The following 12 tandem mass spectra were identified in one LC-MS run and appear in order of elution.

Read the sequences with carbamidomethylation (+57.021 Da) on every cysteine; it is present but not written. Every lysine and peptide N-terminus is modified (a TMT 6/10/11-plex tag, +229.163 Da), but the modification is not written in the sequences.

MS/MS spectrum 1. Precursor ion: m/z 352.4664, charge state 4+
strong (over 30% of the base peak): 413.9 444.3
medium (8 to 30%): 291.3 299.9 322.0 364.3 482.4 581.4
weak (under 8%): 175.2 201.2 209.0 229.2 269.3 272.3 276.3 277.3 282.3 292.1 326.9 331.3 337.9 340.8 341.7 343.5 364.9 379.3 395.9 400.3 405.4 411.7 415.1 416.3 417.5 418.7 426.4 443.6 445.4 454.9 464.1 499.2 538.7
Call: TIHVEVARPR (99%)
Peak annotations: 413.9 [y7 2+], 444.3 [b2], 291.3 [b3 2+ or y5-NH3 2+], 364.3 [y6 2+], 322.0 [y8 3+], 299.9 [y5 2+], 482.4 [y8 2+ or y4-NH3], 581.4 [b3], 331.3 [b1], 272.3 [y2], 445.4 [b2 13C], 416.3 [a2], 340.8 [b4 2+], 426.4 [b2-H2O], 454.9 [b6 2+], 175.2 [y1]

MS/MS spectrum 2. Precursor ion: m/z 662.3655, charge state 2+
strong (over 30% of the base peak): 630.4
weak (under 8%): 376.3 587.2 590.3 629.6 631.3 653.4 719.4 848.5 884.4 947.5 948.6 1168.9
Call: M(+15.99)VEEVDK (90%)
Peak annotations: 376.3 [y1], 948.6 [b6], 653.4 [precursor-H2O 2+], 590.3 [y3], 587.2 [b3-H2O]

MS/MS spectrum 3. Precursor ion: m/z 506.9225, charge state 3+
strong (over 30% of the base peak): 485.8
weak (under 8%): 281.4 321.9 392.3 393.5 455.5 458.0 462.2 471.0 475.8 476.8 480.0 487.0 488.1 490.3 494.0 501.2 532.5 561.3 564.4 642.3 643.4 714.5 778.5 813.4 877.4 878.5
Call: M(+15.99)LACGVHLGCR (99%)
Species: Paratrimastix pyriformis
Peak annotations: 321.9 [y5 2+], 392.3 [y3], 642.3 [y5], 877.4 [b6], 480.0 [y8 2+], 564.4 [b8 2+], 778.5 [b5], 643.4 [y5 13C], 878.5 [b6 13C]

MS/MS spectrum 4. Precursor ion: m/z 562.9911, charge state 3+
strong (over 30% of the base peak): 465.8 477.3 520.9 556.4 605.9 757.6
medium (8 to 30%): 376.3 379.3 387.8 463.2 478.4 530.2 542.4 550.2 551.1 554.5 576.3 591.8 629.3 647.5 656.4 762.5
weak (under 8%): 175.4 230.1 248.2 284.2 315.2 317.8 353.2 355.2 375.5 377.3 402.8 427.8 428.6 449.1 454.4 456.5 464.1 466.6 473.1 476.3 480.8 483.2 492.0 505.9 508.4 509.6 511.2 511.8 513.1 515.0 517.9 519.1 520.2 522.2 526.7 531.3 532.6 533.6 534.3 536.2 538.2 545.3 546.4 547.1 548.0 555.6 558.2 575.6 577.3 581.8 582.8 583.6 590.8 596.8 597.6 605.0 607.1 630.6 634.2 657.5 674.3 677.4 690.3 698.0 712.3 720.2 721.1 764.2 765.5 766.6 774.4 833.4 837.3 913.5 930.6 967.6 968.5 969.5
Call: HYVQPADAVTK (99%)
Species: Paratrimastix pyriformis
Peak annotations: 605.9 [b9 2+], 477.3 [y2], 556.4 [b8 2+], 520.9 [b7 2+], 757.6 [b4], 465.8 [y7 2+], 656.4 [b10 2+], 376.3 [y1], 576.3 [y3], 647.5 [y4], 379.3 [b4 2+], 463.2 [b6 2+], 762.5 [y5], 530.2 [y8 2+ or b2], 629.3 [b3], 478.4 [y2 13C], 930.6 [y7], 577.3 [y3 13C], 427.8 [b5 2+], 377.3 [y1 13C]

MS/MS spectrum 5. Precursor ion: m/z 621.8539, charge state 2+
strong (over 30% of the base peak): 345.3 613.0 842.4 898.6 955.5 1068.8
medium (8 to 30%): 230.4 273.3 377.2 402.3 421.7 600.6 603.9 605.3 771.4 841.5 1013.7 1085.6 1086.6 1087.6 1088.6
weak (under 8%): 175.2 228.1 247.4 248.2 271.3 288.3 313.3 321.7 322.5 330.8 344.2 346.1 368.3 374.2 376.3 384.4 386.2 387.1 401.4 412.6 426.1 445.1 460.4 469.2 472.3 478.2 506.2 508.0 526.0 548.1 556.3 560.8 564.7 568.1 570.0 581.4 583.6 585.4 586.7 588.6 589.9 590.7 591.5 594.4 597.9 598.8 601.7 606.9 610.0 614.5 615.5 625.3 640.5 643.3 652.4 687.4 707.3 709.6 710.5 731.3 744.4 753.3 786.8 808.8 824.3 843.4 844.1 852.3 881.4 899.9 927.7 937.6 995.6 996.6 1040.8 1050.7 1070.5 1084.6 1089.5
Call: DGPGSQALLR (99%)
Species: Paratrimastix pyriformis
Peak annotations: 898.6 [y9], 345.3 [b1], 613.0 [precursor-H2O 2+], 955.5 [b8], 1068.8 [b9], 842.4 [b7], 841.5 [y8], 600.6 [y5], 402.3 [b2], 771.4 [b6], 556.3 [b4], 271.3 [y2-NH3], 643.3 [b5], 687.4 [y6], 472.3 [y4], 374.2 [a2], 288.3 [y2], 625.3 [b5-H2O], 175.2 [y1], 401.4 [y3], 744.4 [y7], 601.7 [y5 13C], 843.4 [b7 13C]

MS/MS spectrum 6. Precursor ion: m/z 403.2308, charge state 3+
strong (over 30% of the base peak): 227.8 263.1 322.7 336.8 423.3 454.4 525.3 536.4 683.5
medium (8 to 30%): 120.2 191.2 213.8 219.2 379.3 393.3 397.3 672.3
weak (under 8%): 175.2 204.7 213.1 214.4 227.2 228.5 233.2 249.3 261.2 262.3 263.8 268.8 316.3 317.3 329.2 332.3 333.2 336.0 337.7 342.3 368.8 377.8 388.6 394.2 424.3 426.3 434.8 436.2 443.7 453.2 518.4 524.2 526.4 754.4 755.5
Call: SHAFITFR (99%)
Species: Paratrimastix pyriformis
Peak annotations: 536.4 [y4], 454.4 [b2], 423.3 [y3], 336.8 [b4 2+], 683.5 [y5], 263.1 [b3 2+], 525.3 [b3], 227.8 [b2 2+], 393.3 [b5 2+], 120.2 [F immonium], 672.3 [b4], 397.3 [precursor-H2O 3+], 434.8 [b6-H2O 2+], 342.3 [y5 2+], 754.4 [y6], 424.3 [y3 13C], 377.8 [y6 2+], 526.4 [b3 13C], 436.2 [b2-H2O], 175.2 [y1], 443.7 [b6 2+], 333.2 [y5-H2O 2+], 317.3 [b1], 426.3 [a2], 268.8 [y4 2+], 755.5 [y6 13C]

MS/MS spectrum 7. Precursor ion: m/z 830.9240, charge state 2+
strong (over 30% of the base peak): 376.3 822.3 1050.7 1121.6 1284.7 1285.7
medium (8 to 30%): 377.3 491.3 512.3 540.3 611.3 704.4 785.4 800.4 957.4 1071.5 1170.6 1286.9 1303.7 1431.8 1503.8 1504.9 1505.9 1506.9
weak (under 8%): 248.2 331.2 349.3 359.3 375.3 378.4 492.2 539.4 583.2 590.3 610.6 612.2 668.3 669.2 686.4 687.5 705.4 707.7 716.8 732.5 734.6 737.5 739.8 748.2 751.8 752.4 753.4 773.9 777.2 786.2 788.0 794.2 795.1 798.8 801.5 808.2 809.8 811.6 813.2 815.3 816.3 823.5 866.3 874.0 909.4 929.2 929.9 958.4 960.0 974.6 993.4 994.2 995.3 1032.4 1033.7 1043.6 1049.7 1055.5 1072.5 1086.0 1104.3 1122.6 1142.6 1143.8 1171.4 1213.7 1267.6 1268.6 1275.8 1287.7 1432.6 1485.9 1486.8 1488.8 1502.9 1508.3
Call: FYAGCENVDK (99%)
Species: Paratrimastix pyriformis
Peak annotations: 1285.7 [b9], 376.3 [y1], 1050.7 [y7], 1284.7 [y9], 822.3 [precursor-H2O 2+], 1121.6 [y8], 377.3 [b1], 540.3 [b2], 704.4 [y4], 611.3 [b3], 957.4 [b6], 1170.6 [b8], 491.3 [y2], 1071.5 [b7], 512.3 [a2], 800.4 [a5], 1286.9 [b9 13C], 590.3 [y3], 668.3 [b4], 993.4 [y6], 349.3 [a1], 1122.6 [y8 13C], 1142.6 [a8], 687.5 [y4-NH3], 705.4 [y4 13C], 378.4 [b1 13C], 492.2 [y2 13C], 958.4 [b6 13C], 1072.5 [b7 13C], 669.2 [b4 13C], 612.2 [b3 13C]

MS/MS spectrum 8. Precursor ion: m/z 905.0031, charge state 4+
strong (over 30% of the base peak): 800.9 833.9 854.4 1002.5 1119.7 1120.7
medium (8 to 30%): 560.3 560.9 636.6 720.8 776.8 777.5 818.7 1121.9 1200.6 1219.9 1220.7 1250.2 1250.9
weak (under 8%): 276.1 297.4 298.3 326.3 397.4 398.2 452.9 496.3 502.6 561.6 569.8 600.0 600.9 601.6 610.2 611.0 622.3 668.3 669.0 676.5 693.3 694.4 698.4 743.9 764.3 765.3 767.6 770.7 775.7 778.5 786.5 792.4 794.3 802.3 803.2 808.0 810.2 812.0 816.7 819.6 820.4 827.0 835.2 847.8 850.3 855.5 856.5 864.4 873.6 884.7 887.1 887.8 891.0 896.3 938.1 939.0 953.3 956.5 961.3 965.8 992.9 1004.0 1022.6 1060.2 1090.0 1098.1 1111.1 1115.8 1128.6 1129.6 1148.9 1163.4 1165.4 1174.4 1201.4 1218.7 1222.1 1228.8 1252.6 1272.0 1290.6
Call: ATHPTPVAPVAPAPVAPAQPEVAVPPAGQFAYLR (90%)
Species: Paratrimastix pyriformis
Peak annotations: 1119.7 [y10], 1002.5 [b19 2+], 1120.7 [y10 13C], 854.4 [y7], 560.3 [y10 2+], 636.6 [b11 2+ or b4], 818.7 [b15 2+], 720.8 [b13 2+], 808.0 [y15 2+], 1218.7 [y11], 855.5 [y7 13C], 1022.6 [y9]

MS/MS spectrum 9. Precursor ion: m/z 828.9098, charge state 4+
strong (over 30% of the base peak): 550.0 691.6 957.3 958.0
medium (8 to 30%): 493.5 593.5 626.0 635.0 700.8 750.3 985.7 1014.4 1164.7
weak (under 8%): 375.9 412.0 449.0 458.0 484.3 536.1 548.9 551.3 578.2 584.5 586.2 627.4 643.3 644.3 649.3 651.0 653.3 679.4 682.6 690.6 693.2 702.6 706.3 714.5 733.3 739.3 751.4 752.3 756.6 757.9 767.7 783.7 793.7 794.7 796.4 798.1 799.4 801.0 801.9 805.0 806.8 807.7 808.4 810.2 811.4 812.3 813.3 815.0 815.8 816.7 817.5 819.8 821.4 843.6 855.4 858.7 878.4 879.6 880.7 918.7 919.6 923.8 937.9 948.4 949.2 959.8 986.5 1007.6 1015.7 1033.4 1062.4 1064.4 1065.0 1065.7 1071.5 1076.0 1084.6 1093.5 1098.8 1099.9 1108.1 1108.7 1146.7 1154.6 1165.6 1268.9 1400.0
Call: VISNLTGAISTLPSTPETFM(+15.99)EGAPCCSAR (99%)
Species: Paratrimastix pyriformis
Peak annotations: 957.3 [y17 2+], 550.0 [b9 2+], 750.3 [y6], 700.8 [b12 2+], 493.5 [y4 or b8 2+], 1014.4 [y18 2+], 985.7 [b8], 1164.7 [y21 2+], 593.5 [b10 2+], 1108.1 [y20 2+], 375.9 [y6 2+], 751.4 [y6 13C], 878.4 [y8], 815.0 [y14 2+], 1098.8 [b9], 879.6 [y8 13C], 986.5 [b8 13C], 643.3 [b4], 1007.6 [y9], 821.4 [y7], 1400.0 [b12], 1099.9 [b9 13C]

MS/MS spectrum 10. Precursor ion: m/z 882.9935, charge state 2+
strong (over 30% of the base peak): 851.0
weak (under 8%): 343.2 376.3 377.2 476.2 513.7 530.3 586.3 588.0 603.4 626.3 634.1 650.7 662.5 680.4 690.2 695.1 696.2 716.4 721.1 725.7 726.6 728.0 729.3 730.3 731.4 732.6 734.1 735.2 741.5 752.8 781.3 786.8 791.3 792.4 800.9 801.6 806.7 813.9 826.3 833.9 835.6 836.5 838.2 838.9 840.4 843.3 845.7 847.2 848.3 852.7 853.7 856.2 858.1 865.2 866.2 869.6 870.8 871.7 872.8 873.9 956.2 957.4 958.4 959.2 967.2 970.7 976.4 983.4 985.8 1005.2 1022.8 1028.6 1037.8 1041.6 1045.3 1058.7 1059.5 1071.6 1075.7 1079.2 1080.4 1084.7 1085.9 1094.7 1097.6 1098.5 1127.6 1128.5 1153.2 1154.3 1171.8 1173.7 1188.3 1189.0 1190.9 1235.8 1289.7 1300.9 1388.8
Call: M(+15.99)VVDVFLADEIIR (90%)
Species: Paratrimastix pyriformis
Peak annotations: 1075.7 [y9], 695.1 [y12 2+], 530.3 [y4], 690.2 [b4], 1235.8 [b9], 1289.7 [y11]

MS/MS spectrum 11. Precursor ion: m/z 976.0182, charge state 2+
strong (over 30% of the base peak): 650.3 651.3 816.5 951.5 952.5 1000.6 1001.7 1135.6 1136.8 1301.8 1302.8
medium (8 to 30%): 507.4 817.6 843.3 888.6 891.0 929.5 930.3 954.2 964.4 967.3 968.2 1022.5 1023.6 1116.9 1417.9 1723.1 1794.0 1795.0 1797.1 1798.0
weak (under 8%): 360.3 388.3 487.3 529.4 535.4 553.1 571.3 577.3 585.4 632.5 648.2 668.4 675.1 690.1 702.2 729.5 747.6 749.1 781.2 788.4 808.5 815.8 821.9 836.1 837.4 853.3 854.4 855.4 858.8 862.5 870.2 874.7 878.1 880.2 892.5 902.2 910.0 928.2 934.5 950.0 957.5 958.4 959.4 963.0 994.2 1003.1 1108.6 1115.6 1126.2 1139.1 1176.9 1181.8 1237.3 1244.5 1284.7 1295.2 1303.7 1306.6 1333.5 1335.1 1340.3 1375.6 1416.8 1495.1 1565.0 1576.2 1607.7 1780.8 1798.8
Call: GTFDWDALPNFLLGR (99%)
Species: Paratrimastix pyriformis
Peak annotations: 650.3 [b4], 951.5 [b6], 1000.6 [y9], 651.3 [b4 13C], 1135.6 [b8], 1301.8 [y11], 816.5 [y7], 967.3 [precursor-H2O 2+], 1022.5 [b7], 507.4 [a3], 929.5 [y8], 535.4 [b3], 1115.6 [y10], 388.3 [b2], 808.5 [a5], 1416.8 [y12], 360.3 [a2], 1284.7 [y11-NH3]

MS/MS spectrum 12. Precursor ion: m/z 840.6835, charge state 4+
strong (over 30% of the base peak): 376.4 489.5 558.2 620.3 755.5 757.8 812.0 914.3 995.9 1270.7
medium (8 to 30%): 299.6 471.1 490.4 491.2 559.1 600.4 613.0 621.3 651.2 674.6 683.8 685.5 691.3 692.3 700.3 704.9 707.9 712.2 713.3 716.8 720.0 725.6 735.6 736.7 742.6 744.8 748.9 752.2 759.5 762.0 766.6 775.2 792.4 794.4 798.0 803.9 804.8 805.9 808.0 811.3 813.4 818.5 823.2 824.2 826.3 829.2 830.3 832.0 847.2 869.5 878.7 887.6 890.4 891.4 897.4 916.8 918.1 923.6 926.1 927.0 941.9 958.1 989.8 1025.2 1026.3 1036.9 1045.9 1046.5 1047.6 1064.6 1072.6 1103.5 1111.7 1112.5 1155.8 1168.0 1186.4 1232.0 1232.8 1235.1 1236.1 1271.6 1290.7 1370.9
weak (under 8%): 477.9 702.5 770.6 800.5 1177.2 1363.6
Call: QEAPGGGAEEDPAALETQIEFVAEAMLK (99%)
Species: Paratrimastix pyriformis
Peak annotations: 376.4 [y1], 755.5 [b14 2+], 558.2 [b3], 620.3 [y3], 489.5 [y2], 812.0 [b15 2+], 1270.7 [b23 2+ or b11], 891.4 [y6], 1045.9 [y17 2+], 927.0 [b17 2+], 1047.6 [b19 2+], 621.3 [y3 13C], 691.3 [y4], 826.3 [b7], 1235.1 [b22 2+], 559.1 [b3 13C], 490.4 [y2 13C], 869.5 [y13 2+ or a8], 897.4 [b8], 926.1 [y14 2+], 1370.9 [b25 2+]

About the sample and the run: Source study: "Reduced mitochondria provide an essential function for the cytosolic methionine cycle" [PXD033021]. Species: Paratrimastix pyriformis. Conditions of this sample: material: cells; tmt channels: differential centrifugation subcellular fractions (LOPIT). Protein cleavage by trypsin. Instrument: Orbitrap Fusion (fragmentation by CID). Low-resolution MS/MS; allow 0.5 m/z on fragment masses.